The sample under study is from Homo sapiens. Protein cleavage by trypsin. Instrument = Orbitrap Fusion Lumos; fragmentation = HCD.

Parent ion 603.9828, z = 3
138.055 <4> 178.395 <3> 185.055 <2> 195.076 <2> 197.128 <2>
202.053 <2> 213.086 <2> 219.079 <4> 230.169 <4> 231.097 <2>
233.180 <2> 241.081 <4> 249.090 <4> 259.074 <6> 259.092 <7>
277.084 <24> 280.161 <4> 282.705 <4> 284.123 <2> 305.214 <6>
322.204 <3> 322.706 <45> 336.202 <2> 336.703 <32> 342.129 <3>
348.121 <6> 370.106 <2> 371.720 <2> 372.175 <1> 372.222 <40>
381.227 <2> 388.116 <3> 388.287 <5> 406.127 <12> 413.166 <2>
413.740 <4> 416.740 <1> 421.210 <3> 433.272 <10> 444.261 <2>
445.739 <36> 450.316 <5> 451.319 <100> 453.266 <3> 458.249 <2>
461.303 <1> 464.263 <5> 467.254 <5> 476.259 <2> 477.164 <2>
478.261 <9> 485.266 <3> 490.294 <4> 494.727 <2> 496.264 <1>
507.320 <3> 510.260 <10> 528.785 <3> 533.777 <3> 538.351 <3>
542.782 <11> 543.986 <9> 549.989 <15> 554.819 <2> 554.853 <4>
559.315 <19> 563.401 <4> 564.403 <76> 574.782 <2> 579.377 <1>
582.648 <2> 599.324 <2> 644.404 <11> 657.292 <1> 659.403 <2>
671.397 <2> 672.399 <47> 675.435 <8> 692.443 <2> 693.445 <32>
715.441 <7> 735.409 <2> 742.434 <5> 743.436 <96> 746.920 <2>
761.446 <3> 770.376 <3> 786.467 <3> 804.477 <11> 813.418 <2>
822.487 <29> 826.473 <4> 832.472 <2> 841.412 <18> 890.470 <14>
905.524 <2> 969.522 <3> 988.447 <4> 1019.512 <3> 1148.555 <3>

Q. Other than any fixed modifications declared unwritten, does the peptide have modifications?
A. Yes, the peptide bears a TMTpro tag on the N-terminus, phosphorylation on S3, oxidation on M6 and a TMTpro tag on K10.

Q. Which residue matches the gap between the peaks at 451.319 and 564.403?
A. Observed difference: 113.084. Matching residue: leucine or isoleucine (L/I). Residue mass: 113.084.

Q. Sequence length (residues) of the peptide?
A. 10 residues long.

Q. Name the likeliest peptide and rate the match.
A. [+304.2071]-QGS[+79.9663]LAM[+15.9949]EELK[+304.2071]
Estimated confidence: 99%

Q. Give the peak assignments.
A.
219.079 AM[+15.9949] internal
231.097 EE-CO internal
241.081 EE-H2O internal
249.090 M[+15.9949]E-CO internal
259.074 M[+15.9949]E-H2O internal
259.092 EE internal
277.084 M[+15.9949]E internal
282.705 y2 2+
305.214 whole tag
348.121 AM[+15.9949]E internal
372.175 EEL internal
388.116 M[+15.9949]EE-H2O internal
406.127 M[+15.9949]EE internal
433.272 b1
451.319 y1
453.266 y5-CH4SO 2+
476.259 y5-H2O 2+
477.164 AM[+15.9949]EE internal
485.266 y5 2+
490.294 b2
559.315 b3-H3PO4
564.403 y2
582.648 p-CH4SO 3+
657.292 b3
672.399 b4-H3PO4
675.435 y3-H2O
693.445 y3
743.436 b5-H3PO4
770.376 b4
804.477 y4-H2O
813.418 a5
822.487 y4
841.412 b5
890.470 b6-H3PO4
905.524 y5-CH4SO
969.522 y5
988.447 b6
1019.512 b7-H3PO4
1148.555 b8-H3PO4